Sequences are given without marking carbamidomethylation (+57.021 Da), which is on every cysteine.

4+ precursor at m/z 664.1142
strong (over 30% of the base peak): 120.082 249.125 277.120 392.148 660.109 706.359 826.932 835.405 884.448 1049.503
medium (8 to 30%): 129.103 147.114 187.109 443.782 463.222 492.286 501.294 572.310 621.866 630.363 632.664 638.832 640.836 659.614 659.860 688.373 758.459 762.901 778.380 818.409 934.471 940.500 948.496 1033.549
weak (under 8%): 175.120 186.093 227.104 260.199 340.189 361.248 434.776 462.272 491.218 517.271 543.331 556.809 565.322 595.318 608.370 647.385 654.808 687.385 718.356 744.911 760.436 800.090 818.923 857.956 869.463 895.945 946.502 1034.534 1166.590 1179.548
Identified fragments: b2-NH3++ = 120.082, y14++ = 884.448, y11++ = 706.359, y13++ = 826.932, precursor-NH3++++ 13C = 660.109, b7 = 758.459, precursor-NH3++++ = 659.860, b9++ = 501.294, y12++ = 762.901, b8++ = 443.782, b11++ = 621.866, y15+++ = 632.664, b9-H2O++ = 492.286, b17+++ = 688.373, precursor-H2O++++ = 659.614, y10++ = 640.836, y15++ = 948.496, y13-NH3++ = 818.409, b6 = 630.363, b10++ = 565.322, y1 = 175.120, b10-NH3++ = 556.809, b5 = 543.331, y20+++ = 800.090, b8-H2O++ = 434.776, b12++ = 687.385, y4 = 462.272
Top candidate: VRSSISKKDQIMYERLQESLSR
Probability correct: 99%
Calculated mass: 2652.4017 Da; Error: +9.8 ppm; Backbone bonds with an ion: 12 of 21; Species: Homo sapiens

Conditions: Species sampled: Homo sapiens. The proteins were cleaved with trypsin. Fragmentation = HCD.